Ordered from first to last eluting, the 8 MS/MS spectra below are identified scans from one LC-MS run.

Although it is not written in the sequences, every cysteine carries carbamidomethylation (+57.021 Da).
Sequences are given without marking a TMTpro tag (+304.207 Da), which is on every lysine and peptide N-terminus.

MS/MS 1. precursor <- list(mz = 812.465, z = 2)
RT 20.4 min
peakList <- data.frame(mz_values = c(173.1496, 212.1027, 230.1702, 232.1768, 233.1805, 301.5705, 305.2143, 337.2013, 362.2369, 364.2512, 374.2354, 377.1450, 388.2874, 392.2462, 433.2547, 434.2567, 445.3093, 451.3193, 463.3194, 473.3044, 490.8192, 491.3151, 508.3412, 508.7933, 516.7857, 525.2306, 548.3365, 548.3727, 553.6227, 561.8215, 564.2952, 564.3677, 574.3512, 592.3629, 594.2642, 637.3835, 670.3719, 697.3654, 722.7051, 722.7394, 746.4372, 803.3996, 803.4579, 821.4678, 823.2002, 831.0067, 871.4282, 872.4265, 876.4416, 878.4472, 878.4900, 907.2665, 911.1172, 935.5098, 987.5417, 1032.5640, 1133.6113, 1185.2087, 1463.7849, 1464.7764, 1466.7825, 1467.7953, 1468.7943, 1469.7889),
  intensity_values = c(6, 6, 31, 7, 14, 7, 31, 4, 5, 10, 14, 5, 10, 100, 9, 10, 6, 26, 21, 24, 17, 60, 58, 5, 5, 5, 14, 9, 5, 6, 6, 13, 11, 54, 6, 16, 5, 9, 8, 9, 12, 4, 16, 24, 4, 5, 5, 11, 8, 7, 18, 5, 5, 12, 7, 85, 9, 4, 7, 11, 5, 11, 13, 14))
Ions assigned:
m/z 451.3193: y1 +K
m/z 508.3412: y2 +G
m/z 637.3835: y3 +E
m/z 821.4678: y5 +PS
m/z 878.4900: y6 +G
m/z 935.5098: y7 +G
m/z 1032.5640: y8 +P
m/z 516.7857: y8 2+
m/z 1133.6113: y9 +T
m/z 392.2462: b1 +S
m/z 491.3151: b2 +V
m/z 592.3629: b3 +T
m/z 746.4372: b5 +PG
m/z 803.4579: b6 +G
m/z 987.5417: b8 +PS
m/z 473.3044: b2-H2O
m/z 574.3512: b3-H2O
m/z 364.2512: a1
m/z 463.3194: a2
m/z 564.3677: a3
m/z 212.1027: internal PGG
m/z 525.2306: internal PGGPSE
m/z 305.2143: tag ion
Match: SVTPGGPSEGK
Match probability: 0.99
PTMs: only the fixed ones; Molecular formula: C58[13C]14H120N14[15N]4O23; Source protein: FERM and PDZ domain-containing protein 4 (Frmpd4, A0A8I6ALA6); Residues: 103-113

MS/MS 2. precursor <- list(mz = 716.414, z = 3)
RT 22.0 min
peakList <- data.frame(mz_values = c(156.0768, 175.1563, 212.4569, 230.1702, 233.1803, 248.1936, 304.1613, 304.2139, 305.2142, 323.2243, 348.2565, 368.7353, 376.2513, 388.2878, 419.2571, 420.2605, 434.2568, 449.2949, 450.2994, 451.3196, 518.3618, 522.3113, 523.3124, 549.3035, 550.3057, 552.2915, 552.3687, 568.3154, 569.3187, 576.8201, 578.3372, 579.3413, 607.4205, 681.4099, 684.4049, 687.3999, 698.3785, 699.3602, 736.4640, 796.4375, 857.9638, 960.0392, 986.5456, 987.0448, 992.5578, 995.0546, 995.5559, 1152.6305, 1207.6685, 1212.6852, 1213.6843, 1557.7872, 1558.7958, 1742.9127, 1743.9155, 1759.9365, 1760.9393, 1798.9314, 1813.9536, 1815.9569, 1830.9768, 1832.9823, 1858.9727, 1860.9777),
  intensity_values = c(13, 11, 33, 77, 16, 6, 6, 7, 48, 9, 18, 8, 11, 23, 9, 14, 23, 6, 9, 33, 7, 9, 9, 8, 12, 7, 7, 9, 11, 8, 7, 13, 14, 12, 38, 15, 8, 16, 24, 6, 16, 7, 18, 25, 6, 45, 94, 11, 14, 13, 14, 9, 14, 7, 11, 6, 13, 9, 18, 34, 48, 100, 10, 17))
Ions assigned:
m/z 451.3196: y1 +K
m/z 607.4205: y2 +R
m/z 304.2139: y2 2+
m/z 736.4640: y3 +E
m/z 368.7353: y3 2+
m/z 1152.6305: y6 +TWE
m/z 576.8201: y6 2+
m/z 434.2568: b1 +E
m/z 305.2142: tag ion
Match: EKETWEERK
Match probability: 0.90
PTMs: only the fixed ones; Molecular formula: C77[13C]21H158N18[15N]6O28

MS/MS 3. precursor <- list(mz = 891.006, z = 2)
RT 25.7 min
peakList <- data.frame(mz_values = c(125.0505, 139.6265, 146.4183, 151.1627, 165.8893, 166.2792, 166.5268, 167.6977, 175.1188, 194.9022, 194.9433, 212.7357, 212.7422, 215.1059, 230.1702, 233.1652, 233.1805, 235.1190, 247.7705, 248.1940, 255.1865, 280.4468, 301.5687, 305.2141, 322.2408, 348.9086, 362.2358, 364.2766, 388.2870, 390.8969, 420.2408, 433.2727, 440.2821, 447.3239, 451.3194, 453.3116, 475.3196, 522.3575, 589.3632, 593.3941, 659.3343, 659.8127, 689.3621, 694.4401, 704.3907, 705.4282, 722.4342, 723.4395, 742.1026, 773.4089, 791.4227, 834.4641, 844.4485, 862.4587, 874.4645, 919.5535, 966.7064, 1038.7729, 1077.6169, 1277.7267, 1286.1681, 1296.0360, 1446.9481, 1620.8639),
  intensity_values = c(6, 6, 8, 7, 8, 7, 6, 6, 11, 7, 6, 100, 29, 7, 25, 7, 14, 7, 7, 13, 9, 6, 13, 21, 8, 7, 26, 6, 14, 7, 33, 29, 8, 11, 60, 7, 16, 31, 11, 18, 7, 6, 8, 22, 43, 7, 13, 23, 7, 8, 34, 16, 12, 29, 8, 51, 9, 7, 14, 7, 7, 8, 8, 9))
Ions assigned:
m/z 451.3194: y1 +K
m/z 522.3575: y2 +A
m/z 593.3941: y3 +A
m/z 694.4401: y4 +T
m/z 919.5535: y6 +PQ
m/z 1077.6169: y8 +SA
m/z 362.2358: b1 +G
m/z 475.3196: b2 +L
m/z 589.3632: b3 +N
m/z 704.3907: b4 +D
m/z 791.4227: b5 +S
m/z 862.4587: b6 +A
m/z 773.4089: b5-H2O
m/z 844.4485: b6-H2O
m/z 447.3239: a2
m/z 834.4641: a6
m/z 305.2141: tag ion
Match: GLNDSAPQTAAK
Match probability: 0.99
PTMs: only the fixed ones; Molecular formula: C64[13C]14H131N17[15N]4O25; Source protein: BTB/POZ domain-containing protein 8 (Btbd8, D4A0X3); Residues: 809-820

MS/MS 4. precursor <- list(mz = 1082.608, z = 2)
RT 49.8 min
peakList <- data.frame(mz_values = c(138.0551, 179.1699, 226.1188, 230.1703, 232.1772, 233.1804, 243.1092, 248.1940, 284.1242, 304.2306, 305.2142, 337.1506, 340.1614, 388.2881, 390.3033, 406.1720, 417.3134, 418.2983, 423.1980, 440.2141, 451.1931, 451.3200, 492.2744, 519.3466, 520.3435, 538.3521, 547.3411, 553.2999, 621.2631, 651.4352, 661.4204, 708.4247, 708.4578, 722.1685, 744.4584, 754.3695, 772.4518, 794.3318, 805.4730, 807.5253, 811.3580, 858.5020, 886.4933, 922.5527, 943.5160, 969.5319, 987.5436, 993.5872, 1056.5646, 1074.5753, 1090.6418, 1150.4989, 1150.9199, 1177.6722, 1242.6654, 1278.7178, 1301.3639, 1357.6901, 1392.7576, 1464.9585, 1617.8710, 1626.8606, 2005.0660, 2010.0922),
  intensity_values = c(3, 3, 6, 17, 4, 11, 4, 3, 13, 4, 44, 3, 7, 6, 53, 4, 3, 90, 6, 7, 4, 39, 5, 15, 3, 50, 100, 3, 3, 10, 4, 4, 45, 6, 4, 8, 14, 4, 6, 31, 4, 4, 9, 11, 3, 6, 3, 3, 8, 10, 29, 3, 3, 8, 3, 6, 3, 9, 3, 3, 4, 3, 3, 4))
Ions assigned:
m/z 451.3200: y1 +K
m/z 538.3521: y2 +S
m/z 651.4352: y3 +I
m/z 708.4578: y4 +G
m/z 807.5253: y5 +V
m/z 922.5527: y6 +D
m/z 993.5872: y7 +A
m/z 1090.6418: y8 +P
m/z 1177.6722: y9 +S
m/z 1278.7178: y10 +T
m/z 1392.7576: y11 +N
m/z 1617.8710: y13 +PQ
m/z 418.2983: b1 +I
m/z 547.3411: b2 +E
m/z 772.4518: b4 +PQ
m/z 886.4933: b5 +N
m/z 987.5436: b6 +T
m/z 1074.5753: b7 +S
m/z 1242.6654: b9 +PA
m/z 1357.6901: b10 +D
m/z 1626.8606: b13 +VGI
m/z 520.3435: y2-H2O
m/z 969.5319: b6-H2O
m/z 1056.5646: b7-H2O
m/z 390.3033: a1
m/z 519.3466: a2
m/z 744.4584: a4
m/z 858.5020: a5
m/z 226.1188: internal PQ
m/z 243.1092: internal QN
m/z 284.1242: internal PAD
m/z 340.1614: internal PQN
m/z 440.2141: internal PADVG
m/z 553.2999: internal PADVGI
m/z 305.2142: tag ion
Match: IEPQNTSPADVGISK
Match probability: 0.99
PTMs: only the fixed ones; Molecular formula: C82[13C]14H160N20[15N]4O31

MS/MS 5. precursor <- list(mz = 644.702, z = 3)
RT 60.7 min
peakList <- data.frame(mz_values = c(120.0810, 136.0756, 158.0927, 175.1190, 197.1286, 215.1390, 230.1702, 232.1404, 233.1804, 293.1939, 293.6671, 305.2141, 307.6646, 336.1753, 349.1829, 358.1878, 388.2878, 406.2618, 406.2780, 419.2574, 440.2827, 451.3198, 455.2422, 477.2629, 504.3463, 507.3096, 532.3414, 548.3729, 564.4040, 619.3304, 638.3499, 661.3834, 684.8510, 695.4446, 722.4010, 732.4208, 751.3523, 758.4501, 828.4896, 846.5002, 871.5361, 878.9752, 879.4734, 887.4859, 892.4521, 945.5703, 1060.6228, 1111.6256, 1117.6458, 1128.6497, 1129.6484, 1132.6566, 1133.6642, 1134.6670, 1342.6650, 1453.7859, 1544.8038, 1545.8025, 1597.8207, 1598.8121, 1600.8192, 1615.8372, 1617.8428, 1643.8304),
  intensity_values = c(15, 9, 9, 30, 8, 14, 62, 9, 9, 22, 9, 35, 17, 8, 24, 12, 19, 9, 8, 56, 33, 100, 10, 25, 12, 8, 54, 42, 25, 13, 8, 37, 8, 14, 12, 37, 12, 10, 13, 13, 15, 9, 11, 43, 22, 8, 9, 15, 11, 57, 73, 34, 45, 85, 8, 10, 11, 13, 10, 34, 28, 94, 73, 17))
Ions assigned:
m/z 451.3198: y1 +K
m/z 564.4040: y2 +L
m/z 695.4446: y3 +M
m/z 406.2618: b1 +T
m/z 507.3096: b2 +T
m/z 638.3499: b3 +M
m/z 455.2422: b5 2+ +RD
m/z 619.3304: b8 2+ +LSQ
m/z 684.8510: b9 2+ +M
m/z 892.4521: b5-NH3
m/z 305.2141: tag ion
Match: TTMRDLSQMLK
Match probability: 0.90
PTMs: only the fixed ones; Molecular formula: C70[13C]14H148N18[15N]4O24S2; Source protein: Syntaxin-binding protein 1 (Stxbp1, P61765); Residues: 322-332

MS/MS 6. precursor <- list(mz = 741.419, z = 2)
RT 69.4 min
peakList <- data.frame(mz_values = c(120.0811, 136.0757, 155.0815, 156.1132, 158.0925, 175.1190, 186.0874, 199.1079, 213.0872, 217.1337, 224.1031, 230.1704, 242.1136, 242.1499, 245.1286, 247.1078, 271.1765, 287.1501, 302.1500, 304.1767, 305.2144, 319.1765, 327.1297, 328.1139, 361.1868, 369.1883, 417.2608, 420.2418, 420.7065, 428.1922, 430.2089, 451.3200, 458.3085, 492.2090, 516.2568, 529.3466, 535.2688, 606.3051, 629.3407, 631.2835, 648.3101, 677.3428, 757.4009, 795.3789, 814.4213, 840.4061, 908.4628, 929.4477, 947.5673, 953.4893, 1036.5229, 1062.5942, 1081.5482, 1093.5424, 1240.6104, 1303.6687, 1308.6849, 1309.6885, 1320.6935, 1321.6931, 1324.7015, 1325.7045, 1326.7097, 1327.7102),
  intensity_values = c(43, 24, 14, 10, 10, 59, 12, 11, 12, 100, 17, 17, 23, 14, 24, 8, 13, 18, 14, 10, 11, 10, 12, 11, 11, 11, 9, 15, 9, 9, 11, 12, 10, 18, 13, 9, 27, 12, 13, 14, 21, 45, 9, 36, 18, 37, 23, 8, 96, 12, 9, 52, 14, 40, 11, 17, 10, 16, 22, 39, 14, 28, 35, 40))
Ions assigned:
m/z 175.1190: y1 +R
m/z 458.3085: y4 +GLI
m/z 529.3466: y5 +A
m/z 947.5673: y9
m/z 1062.5942: y10 +D
m/z 420.2418: b1 +D
m/z 535.2688: b2 +D
m/z 606.3051: b3 +A
m/z 677.3428: b4 +A
m/z 840.4061: b5 +Y
m/z 953.4893: b6 +L
m/z 1081.5482: b8 +AG
m/z 158.0925: y1-NH3
m/z 271.1765: y2-NH3
m/z 242.1499: internal LAG
m/z 136.0757: imm Y
m/z 305.2144: tag ion
Match: DDAAYLAGLIR
Match probability: 0.99
PTMs: only the fixed ones; Molecular formula: C60[13C]7H109N15[15N]2O20; Source protein: Galactose-3-O-sulfotransferase 3 (Gal3st3, F7F952); Residues: 219-229

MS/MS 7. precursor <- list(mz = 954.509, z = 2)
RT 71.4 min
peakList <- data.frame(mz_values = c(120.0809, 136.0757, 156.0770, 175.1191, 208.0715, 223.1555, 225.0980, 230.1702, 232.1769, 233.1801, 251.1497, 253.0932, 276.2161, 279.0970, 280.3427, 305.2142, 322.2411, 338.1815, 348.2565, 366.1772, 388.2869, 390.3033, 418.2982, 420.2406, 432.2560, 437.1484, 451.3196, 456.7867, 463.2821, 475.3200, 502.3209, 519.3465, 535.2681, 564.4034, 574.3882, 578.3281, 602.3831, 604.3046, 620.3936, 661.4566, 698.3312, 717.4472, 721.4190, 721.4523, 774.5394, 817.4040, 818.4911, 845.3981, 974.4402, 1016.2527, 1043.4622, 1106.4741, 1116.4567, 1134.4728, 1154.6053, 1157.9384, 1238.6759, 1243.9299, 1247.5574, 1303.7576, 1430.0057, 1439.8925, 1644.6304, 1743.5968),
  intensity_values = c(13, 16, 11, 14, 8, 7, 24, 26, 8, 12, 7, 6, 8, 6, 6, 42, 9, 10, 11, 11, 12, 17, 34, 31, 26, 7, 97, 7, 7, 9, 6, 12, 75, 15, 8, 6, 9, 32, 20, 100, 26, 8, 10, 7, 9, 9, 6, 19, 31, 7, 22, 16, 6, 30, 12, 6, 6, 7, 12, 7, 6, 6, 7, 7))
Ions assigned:
m/z 451.3196: y1 +K
m/z 564.4034: y2 +L
m/z 661.4566: y3 +P
m/z 774.5394: y4 +I
m/z 420.2406: b1 +D
m/z 535.2681: b2 +D
m/z 698.3312: b3 +Y
m/z 845.3981: b4 +F
m/z 974.4402: b5 +E
m/z 1134.4728: b6 +C
m/z 1247.5574: b7 +I
m/z 1116.4567: b6-H2O
m/z 817.4040: a4
m/z 1106.4741: a6
m/z 279.0970: internal DY
m/z 437.1484: internal FEC
m/z 120.0809: imm F
m/z 136.0757: imm Y
m/z 305.2142: tag ion
Match: DDYFECIPLK
Match probability: 0.99
PTMs: only the fixed ones; Molecular formula: C75[13C]14H136N14[15N]4O25S

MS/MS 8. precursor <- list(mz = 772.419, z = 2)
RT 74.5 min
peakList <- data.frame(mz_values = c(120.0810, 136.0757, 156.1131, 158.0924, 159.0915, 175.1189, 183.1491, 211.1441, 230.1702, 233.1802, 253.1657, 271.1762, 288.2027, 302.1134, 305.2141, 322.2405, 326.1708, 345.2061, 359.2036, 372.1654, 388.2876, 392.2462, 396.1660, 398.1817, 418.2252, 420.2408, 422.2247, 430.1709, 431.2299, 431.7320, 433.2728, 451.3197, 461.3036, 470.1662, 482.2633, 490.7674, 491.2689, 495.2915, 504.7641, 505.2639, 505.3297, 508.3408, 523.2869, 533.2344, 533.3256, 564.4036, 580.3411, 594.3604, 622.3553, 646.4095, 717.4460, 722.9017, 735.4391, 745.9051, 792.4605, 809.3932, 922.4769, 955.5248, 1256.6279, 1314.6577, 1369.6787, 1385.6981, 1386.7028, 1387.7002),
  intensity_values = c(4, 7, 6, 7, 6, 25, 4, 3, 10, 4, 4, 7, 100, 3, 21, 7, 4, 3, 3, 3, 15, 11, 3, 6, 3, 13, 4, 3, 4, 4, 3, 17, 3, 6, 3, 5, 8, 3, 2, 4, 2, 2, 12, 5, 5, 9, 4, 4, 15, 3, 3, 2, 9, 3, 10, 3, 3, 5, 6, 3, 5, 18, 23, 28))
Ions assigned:
m/z 175.1189: y1 +R
m/z 288.2027: y2 +I
m/z 809.3932: y6
m/z 922.4769: y7 +L
m/z 392.2462: b1 +S
m/z 523.2869: b2 +M
m/z 622.3553: b3 +V
m/z 735.4391: b4 +L
m/z 792.4605: b5 +G
m/z 955.5248: b6 +Y
m/z 1256.6279: b8 +WD
m/z 158.0924: y1-NH3
m/z 271.1762: y2-NH3
m/z 495.2915: a2
m/z 594.3604: a3
m/z 302.1134: internal WD
m/z 136.0757: imm Y
m/z 159.0915: imm W
m/z 305.2141: tag ion
Match: SMVLGYWDIR
Match probability: 0.99
PTMs: only the fixed ones; Molecular formula: C65[13C]7H111N15[15N]2O18S; Source protein: Glutathione S-transferase Mu 5 (Gstm5, Q9Z1B2); Residues: 6-15

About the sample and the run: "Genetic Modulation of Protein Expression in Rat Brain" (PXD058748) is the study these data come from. The sample was prepared from Rattus norvegicus. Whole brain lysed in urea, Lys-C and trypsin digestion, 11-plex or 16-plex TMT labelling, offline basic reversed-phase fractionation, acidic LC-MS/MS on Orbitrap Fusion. The sample: material: whole brain. Digestion protease: trypsin. MS2 spectra: HCD, acquired on Orbitrap Fusion.